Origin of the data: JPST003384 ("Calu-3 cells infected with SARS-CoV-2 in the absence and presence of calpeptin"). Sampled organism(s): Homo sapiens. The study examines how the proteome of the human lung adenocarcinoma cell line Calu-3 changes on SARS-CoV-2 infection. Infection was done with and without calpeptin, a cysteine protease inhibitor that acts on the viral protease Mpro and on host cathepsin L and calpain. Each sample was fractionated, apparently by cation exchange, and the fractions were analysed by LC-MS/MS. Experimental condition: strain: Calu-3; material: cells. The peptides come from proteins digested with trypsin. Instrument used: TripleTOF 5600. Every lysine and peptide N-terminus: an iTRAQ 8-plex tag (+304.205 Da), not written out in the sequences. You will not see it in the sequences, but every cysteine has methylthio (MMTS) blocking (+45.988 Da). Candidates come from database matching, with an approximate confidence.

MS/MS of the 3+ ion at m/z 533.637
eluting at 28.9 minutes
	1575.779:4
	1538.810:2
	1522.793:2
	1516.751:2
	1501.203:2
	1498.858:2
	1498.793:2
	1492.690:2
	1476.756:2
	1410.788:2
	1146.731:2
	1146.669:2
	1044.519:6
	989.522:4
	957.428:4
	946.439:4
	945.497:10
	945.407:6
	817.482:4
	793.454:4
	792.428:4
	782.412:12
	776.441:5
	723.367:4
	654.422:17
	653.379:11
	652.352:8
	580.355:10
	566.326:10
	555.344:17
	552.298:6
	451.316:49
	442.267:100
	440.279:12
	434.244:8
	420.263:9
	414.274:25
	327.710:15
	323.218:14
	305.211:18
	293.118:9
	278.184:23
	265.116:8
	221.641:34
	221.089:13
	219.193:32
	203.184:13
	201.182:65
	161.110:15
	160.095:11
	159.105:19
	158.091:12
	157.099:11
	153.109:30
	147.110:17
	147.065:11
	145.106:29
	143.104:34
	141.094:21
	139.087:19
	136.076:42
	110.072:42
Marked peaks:
| m/z | ion |
|---|---|
| 110.072 | immonium H |
| 136.076 | immonium Y |
| 221.641 | b1^2 |
| 278.184 | b2^2 |
| 305.211 | tag ion |
| 327.710 | b3^2 |
| 414.274 | a1 |
| 442.267 | b1 |
| 451.316 | y1 |
| 653.379 | y3 |
| 654.422 | b3 |
| 782.412 | y4 |
| 817.482 | b4 |
| 945.497 | y5 |
What it could be:
- HLVYESDK (confident, 99%)
Matched intensity: 43%; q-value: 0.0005; Protein match: Reticulocalbin-1 (RCN1, Q15293); Protein positions: 287-294; Precursor neutral mass: 1597.889 Da